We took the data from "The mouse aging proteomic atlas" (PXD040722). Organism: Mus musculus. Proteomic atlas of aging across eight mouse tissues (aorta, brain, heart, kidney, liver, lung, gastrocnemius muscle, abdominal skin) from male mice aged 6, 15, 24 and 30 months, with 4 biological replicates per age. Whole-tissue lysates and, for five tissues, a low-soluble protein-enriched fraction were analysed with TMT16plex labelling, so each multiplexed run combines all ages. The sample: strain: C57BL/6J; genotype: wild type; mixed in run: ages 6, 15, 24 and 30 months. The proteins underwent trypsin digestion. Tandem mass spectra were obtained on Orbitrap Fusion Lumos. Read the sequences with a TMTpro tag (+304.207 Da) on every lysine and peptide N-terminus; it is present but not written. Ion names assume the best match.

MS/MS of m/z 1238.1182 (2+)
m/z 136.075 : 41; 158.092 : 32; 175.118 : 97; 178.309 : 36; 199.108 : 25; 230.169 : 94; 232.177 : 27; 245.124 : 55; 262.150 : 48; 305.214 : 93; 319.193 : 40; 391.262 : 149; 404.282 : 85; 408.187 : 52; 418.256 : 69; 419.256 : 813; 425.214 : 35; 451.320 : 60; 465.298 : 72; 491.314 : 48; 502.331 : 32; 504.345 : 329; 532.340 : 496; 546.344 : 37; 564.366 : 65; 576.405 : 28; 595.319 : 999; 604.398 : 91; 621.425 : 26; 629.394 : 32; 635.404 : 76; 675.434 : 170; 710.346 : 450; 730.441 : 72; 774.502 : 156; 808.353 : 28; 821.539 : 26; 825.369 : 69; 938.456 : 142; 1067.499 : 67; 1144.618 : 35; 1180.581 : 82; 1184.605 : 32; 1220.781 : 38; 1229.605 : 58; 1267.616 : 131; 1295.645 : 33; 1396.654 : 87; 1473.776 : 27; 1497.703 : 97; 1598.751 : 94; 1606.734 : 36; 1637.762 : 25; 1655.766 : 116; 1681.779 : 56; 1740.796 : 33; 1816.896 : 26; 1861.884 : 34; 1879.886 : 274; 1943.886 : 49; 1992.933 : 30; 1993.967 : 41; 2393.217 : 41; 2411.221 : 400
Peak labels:
y1: 175.12
y2: 262.15
y3: 425.21
y5: 595.32
y6: 710.35
y7: 825.37
y8: 938.46
y9: 1067.50
y10: 1180.58
y11: 1267.62
y12: 1396.65
y13: 1497.70
y14: 1598.75
y17: 1943.89
b1: 419.26
b2: 532.34
b3: 629.39
b4: 730.44
b9: 1295.65
y1-NH3: 158.09
y2-NH3: 245.12
y3-NH3: 408.19
y7-NH3: 808.35
y15-CH4SO: 1681.78
y17-CH4SO: 1879.89
b8-CH4SO: 1144.62
b11-CH4SO: 1473.78
a1: 391.26
a2: 504.35
precursor-NH3^2: 1229.61
internal PT: 199.11
imm(Y): 136.08
intact tag: 305.21
Candidate: NLPTM[Oxidation]TTESLEIDDGLYSR
Certainty: 99%
Theoretical neutral mass: 2474.2171 Da | Bonds covered: 17 of 18 | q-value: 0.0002 | Organism: Mus musculus | Precursor neutral mass: 2474.222 Da | Order taken from the database: G15-L16